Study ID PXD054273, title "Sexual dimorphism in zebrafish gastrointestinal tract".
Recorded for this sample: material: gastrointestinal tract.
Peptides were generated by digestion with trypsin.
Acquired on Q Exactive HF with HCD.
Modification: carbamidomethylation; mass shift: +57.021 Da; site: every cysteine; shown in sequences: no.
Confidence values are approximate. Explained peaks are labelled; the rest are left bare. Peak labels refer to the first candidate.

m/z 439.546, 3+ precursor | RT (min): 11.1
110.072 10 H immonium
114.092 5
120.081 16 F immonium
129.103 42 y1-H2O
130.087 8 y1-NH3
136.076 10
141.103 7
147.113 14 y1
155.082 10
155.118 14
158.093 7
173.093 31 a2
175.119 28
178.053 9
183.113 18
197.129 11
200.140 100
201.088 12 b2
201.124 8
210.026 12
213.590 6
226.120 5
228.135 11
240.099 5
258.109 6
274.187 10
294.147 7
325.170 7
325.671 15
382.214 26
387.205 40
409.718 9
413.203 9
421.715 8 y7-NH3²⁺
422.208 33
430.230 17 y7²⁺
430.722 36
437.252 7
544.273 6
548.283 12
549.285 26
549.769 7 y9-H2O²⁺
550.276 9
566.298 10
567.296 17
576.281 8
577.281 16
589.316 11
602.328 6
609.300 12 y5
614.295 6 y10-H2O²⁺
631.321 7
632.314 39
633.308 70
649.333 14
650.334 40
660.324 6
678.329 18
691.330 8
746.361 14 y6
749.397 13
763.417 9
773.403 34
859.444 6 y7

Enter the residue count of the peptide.
Number of residues: 11.

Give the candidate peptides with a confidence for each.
{"AEEQIHSNFNK": "99%"}

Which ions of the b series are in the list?
b2.

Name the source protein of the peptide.
Serpin B6 (serpinb14, E7EXC4), residues 120 to 130.

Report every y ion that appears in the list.
y1, y5, y6 and y7.